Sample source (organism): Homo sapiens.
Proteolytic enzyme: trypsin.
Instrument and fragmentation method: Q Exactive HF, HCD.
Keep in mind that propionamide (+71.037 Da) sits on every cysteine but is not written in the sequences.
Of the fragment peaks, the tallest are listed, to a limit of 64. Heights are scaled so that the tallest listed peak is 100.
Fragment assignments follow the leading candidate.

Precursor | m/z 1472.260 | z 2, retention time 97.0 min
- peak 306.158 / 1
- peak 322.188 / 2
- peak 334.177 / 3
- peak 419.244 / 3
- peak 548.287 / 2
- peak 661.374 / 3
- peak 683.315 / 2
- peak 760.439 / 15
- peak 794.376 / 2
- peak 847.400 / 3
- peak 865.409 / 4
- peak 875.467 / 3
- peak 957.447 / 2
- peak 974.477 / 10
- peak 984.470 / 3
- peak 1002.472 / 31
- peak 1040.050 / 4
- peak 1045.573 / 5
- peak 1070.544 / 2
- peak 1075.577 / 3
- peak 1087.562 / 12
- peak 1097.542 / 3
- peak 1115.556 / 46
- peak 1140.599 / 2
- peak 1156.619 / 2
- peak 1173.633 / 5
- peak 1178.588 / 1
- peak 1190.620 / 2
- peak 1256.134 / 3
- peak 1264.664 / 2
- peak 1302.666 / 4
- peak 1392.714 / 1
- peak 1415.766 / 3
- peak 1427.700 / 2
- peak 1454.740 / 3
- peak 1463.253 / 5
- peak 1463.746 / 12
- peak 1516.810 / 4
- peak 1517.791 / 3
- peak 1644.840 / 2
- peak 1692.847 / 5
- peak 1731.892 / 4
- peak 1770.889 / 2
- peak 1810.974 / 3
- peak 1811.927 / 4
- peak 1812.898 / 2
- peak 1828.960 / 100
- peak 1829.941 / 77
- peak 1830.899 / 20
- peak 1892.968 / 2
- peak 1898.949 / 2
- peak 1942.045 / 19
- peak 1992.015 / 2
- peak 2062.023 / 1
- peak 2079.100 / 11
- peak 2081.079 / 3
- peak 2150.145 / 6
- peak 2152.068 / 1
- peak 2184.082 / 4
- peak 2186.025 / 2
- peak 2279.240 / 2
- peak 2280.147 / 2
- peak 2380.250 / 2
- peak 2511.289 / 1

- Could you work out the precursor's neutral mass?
  The m/z less the proton mass (1.00728), all multiplied by 2, is 2942.505 Da.

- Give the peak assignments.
  306.158 is y2 +MR | 419.244 is y3 +I | 548.287 is y4 +E | 661.374 is y5 +L | 760.439 is y6 +V | 875.467 is y7 +D | 1045.573 is y9 +GL | 1173.633 is y10 +Q | 1302.666 is y11 +E | 1415.766 is y12 +L | 1516.810 is y13 +T | 1644.840 is y14 +Q | 1731.892 is y15 +S | 1828.960 is y16 +P | 1942.045 is y17 +L | 2079.100 is y18 +H | 1040.050 is y18++ | 2150.145 is y19 +A | 1075.577 is y19++ | 2380.250 is y21 +TE | 1190.620 is y21++ | 2511.289 is y22 +M | 1256.134 is y22++ | 334.177 is b3 +YGL | 794.376 is b7 | 865.409 is b8 +A | 1002.472 is b9 +H | 1115.556 is b10 +L | 1427.700 is b13 +PSQ | 1770.889 is b16 +TLE | 1898.949 is b17 +Q | 2184.082 is b20 +GLD | 1156.619 is y10-NH3 | 1811.927 is y16-NH3 | 2062.023 is y18-NH3 | 847.400 is b8-H2O | 984.470 is b9-H2O | 1097.542 is b10-H2O | 974.477 is a9 | 1087.562 is a10 | 1463.253 is p-H2O++ | 1463.746 is p-NH3++ | 322.188 is internal AHL

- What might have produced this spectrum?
  YGLVMTEAHLPSQTLEQGLDVLEIMR, firm, 99%

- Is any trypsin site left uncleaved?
  No, none.

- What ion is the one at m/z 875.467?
  Peak m/z 875.467 -> y7: the last 7 residues (DVLEIMR), charge 1+.